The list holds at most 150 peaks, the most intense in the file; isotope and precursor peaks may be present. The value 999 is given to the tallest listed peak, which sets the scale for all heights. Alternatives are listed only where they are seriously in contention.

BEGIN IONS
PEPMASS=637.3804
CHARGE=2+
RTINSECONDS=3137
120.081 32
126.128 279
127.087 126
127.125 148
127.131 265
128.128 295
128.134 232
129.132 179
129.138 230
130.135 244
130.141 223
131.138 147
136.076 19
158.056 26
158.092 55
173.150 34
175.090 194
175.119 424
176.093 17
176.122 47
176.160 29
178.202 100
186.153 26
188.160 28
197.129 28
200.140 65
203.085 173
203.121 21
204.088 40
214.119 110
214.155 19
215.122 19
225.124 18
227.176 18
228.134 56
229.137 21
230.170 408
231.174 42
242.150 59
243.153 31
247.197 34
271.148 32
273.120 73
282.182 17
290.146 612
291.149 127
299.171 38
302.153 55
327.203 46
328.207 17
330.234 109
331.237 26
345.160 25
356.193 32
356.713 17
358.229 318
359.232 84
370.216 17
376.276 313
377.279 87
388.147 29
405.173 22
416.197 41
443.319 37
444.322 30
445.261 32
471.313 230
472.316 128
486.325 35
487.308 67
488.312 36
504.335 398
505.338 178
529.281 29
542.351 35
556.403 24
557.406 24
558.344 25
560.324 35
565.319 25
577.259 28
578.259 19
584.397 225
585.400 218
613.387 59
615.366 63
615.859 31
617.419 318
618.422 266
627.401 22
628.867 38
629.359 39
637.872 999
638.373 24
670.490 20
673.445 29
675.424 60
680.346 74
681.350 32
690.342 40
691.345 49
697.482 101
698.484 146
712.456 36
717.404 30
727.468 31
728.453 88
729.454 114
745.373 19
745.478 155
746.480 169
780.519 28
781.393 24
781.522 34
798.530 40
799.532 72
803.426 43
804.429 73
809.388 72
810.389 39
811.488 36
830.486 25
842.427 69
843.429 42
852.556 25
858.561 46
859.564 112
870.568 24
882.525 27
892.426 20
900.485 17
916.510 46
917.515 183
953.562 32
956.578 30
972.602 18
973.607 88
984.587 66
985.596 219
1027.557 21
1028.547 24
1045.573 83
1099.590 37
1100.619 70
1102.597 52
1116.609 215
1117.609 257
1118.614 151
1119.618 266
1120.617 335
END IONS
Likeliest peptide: AMVNLQIQK[TMT6plex] (firm)
Modifications: a TMT 6/10/11-plex tag on K9 | Intensity explained: 35% | Backbone bonds with an ion: 7 of 8 | Source protein: CDGSH iron-sulfur domain-containing protein 1 (Cisd1, Q91WS0) | Precursor neutral mass: 1272.746 Da | Stretches of unproven order: A1-M2
Fragment assignments:
- 376.276: y1 +K[TMT6plex]
- 504.335: y2 +Q
- 617.419: y3 +I
- 745.478: y4 +Q
- 858.561: y5 +L
- 972.602: y6 +N
- 203.085: b2 +AM
- 302.153: b3 +V
- 416.197: b4 +N
- 529.281: b5 +L
- 486.325: y2-H2O
- 487.308: y2-NH3
- 727.468: y4-H2O
- 728.453: y4-NH3
- 175.090: a2
- 628.867: precursor-NH3^2+
- 327.203: internal VNL
- 345.160: internal MVN
- 356.193: internal NLQ
- 230.170: intact tag
- 126.128: reporter
- 127.125: reporter
- 127.131: reporter
- 128.128: reporter
- 128.134: reporter
- 129.132: reporter
- 129.138: reporter
- 130.135: reporter
- 130.141: reporter
- 131.138: reporter
- 176.093: a2 13C
- 204.088: b2 13C
- 231.174: intact tag 13C
- 328.207: internal VNL 13C
- 377.279: y1 13C
- 488.312: y2-NH3 13C
- 505.338: y2 13C

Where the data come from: Organism: Mus musculus. Recorded for this sample: run type: fraction series; material: liver; genotype: Hlcs floxed; time: 24 h fasted; tmt mix: eGFP-injected control and iCre-injected Hlcs liver knockout; fraction: 3. The protease here was trypsin. Setup: Orbitrap Fusion Lumos, HCD.